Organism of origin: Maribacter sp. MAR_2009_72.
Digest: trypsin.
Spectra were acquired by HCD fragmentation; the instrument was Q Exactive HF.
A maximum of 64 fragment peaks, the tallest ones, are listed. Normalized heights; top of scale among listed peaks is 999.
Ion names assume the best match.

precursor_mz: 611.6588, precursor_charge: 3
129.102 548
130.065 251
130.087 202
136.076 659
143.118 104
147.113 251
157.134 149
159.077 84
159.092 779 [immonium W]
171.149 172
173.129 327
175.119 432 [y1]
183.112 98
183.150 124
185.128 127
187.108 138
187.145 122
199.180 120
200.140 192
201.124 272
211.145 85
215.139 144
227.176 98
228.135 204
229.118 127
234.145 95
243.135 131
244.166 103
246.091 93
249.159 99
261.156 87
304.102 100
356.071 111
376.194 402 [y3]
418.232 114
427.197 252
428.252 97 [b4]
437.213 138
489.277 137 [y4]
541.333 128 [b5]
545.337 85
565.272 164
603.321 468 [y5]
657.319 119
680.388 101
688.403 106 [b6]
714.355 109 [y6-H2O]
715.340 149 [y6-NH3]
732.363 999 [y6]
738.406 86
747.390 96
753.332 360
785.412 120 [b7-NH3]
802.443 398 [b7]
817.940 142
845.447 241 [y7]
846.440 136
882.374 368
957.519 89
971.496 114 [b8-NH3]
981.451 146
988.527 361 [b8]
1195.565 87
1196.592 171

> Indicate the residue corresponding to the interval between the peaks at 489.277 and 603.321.
The two peaks differ by 114.044; this matches asparagine (N), residue mass 114.043.

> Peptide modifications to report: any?
The answer is no.

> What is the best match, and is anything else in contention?
KGEIIFNWIENISNR
Confidence: very high, 99%